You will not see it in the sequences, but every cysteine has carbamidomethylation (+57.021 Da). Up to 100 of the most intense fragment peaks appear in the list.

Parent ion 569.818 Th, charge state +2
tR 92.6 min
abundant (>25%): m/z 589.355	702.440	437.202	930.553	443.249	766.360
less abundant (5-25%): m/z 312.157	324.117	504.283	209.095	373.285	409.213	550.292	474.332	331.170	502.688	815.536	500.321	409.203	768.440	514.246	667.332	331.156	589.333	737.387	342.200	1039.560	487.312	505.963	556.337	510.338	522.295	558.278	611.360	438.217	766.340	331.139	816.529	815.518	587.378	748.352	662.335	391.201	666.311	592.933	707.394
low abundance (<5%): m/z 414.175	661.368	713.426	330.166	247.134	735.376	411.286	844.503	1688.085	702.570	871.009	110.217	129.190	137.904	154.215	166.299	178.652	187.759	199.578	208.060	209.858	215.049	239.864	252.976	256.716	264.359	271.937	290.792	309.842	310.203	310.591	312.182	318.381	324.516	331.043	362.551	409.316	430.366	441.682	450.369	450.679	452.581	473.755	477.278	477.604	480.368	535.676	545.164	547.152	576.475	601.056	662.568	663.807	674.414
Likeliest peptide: [Gln->pyro-Glu]-QPDLIDTILK
Estimated probability: 90%
Modifications: cyclisation to pyroglutamate on the N-terminus | Elemental formula: C52H87N11O17 | Explained intensity: 57% | Bond coverage: 6 of 9 | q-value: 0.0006 | Order not fixed by the main ion series: Q1-P2, I8-K10
Identified fragments: 373.285 is y3 | 474.332 is y4 | 589.355 is y5 | 702.440 is y6 | 815.518 is y7 | 930.553 is y8 | 209.095 is b2 | 324.117 is b3 | 437.202 is b4 | 550.292 is b5 | 766.360 is b7 | 748.352 is b7-18 | 522.295 is a5 | 312.157 is IDT-18 internal | 330.166 is IDT internal | 342.200 is DLI internal | 443.249 is LIDT internal

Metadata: The material is from Adineta vaga. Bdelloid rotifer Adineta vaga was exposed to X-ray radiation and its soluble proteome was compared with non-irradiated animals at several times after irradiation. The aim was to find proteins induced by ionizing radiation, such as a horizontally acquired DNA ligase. The sample: material: whole animal soluble protein extract. Protease for the digest: trypsin. The experiment used timsTOF Pro as its mass spectrometer.